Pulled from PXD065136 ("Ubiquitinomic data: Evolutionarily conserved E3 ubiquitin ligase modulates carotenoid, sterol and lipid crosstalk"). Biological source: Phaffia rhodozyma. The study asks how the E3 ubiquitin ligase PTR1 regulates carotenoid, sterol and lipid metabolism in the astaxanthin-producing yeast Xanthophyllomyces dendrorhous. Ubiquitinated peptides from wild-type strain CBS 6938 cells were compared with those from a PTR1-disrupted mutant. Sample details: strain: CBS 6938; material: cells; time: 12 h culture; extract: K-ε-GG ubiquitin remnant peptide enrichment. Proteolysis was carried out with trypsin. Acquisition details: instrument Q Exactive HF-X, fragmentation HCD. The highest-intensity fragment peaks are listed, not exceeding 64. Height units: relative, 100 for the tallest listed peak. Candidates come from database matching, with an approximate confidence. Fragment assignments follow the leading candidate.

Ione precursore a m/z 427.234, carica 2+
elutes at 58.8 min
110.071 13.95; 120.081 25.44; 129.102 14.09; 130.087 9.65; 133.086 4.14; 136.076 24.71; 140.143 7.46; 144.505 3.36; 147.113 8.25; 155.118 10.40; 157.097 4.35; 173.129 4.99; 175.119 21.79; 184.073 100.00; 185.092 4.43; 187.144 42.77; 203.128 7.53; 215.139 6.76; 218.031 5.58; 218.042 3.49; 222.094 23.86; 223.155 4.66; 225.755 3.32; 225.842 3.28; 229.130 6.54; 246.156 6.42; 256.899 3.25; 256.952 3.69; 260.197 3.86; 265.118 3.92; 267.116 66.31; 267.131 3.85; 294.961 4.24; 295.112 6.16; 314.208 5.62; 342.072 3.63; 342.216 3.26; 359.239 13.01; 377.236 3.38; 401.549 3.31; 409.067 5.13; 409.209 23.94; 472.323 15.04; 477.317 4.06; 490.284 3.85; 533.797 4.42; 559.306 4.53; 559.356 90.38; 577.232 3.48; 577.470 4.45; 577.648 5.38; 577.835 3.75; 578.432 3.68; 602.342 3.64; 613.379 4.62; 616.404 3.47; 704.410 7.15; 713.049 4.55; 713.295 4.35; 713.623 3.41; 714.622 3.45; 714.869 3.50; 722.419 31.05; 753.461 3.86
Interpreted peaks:
136.076  Imm-Y
175.119  y1+
229.130  y2-NH3+
246.156  y2+
267.116  a2+
295.112  b2+
314.208  int(SLL)
342.216  y3-NH3+
359.239  y3+
472.323  y4+
559.356  y5+
704.410  y6-H2O+
722.419  y6+
Best match: MYSLLAR
Estimated probability: 99%
Elemental formula: C38H64N10O10S | Theoretical neutral mass: 852.4528 Da | Bond coverage: 6 of 6 | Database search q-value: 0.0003 | Organism: Phaffia rhodozyma | Residues the ladder does not order: none